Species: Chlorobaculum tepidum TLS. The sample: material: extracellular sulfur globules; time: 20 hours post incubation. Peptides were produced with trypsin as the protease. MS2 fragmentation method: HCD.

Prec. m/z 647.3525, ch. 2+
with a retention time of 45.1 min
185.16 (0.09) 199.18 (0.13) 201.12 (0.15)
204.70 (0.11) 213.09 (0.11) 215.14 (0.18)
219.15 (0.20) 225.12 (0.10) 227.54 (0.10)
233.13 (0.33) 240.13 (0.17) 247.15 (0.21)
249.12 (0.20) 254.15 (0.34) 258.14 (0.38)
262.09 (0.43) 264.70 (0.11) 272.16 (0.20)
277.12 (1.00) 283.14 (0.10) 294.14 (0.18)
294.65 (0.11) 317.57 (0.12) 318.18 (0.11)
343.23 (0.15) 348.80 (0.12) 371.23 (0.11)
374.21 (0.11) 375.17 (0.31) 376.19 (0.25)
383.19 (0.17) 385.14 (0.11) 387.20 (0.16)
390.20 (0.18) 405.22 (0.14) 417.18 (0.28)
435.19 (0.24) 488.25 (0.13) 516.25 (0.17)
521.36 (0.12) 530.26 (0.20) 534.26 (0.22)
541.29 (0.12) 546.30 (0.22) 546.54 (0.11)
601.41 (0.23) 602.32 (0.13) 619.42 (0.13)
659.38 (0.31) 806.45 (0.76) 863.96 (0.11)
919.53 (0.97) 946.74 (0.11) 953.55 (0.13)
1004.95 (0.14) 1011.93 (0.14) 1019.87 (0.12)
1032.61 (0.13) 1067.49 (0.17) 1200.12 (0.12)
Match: M[Oxidation]NILFINSIGR
Confidence in the match: 0.99
Formula: C57H96N16O16S
Theoretical neutral mass: 1292.6911 Da
Explained intensity: 30%
Bond coverage: 5 of 10
Peak labels:
185.16 (0.09) [unknown] 199.18 (0.13) [unknown] 201.12 (0.15) [unknown]
204.70 (0.11) [unknown] 213.09 (0.11) [unknown] 215.14 (0.18) [unknown]
219.15 (0.20) [unknown] 225.12 (0.10) [unknown] 227.54 (0.10) [unknown]
233.13 (0.33) [unknown] 240.13 (0.17) [int(SIG-H2O)] 247.15 (0.21) [unknown]
249.12 (0.20) [unknown] 254.15 (0.34) [unknown] 258.14 (0.38) [int(SIG)]
262.09 (0.43) [b(2)] 264.70 (0.11) [unknown] 272.16 (0.20) [unknown]
277.12 (1.00) [unknown] 283.14 (0.10) [unknown] 294.14 (0.18) [unknown]
294.65 (0.11) [unknown] 317.57 (0.12) [unknown] 318.18 (0.11) [unknown]
343.23 (0.15) [unknown] 348.80 (0.12) [unknown] 371.23 (0.11) [unknown]
374.21 (0.11) [unknown] 375.17 (0.31) [b(3)] 376.19 (0.25) [unknown]
383.19 (0.17) [unknown] 385.14 (0.11) [unknown] 387.20 (0.16) [unknown]
390.20 (0.18) [unknown] 405.22 (0.14) [unknown] 417.18 (0.28) [unknown]
435.19 (0.24) [unknown] 488.25 (0.13) [b(4)] 516.25 (0.17) [unknown]
521.36 (0.12) [unknown] 530.26 (0.20) [unknown] 534.26 (0.22) [unknown]
541.29 (0.12) [unknown] 546.30 (0.22) [y(5)] 546.54 (0.11) [unknown]
601.41 (0.23) [unknown] 602.32 (0.13) [unknown] 619.42 (0.13) [unknown]
659.38 (0.31) [y(6)] 806.45 (0.76) [y(7)] 863.96 (0.11) [unknown]
919.53 (0.97) [y(8)] 946.74 (0.11) [unknown] 953.55 (0.13) [unknown]
1004.95 (0.14) [unknown] 1011.93 (0.14) [unknown] 1019.87 (0.12) [unknown]
1032.61 (0.13) [y(9)] 1067.49 (0.17) [unknown] 1200.12 (0.12) [unknown]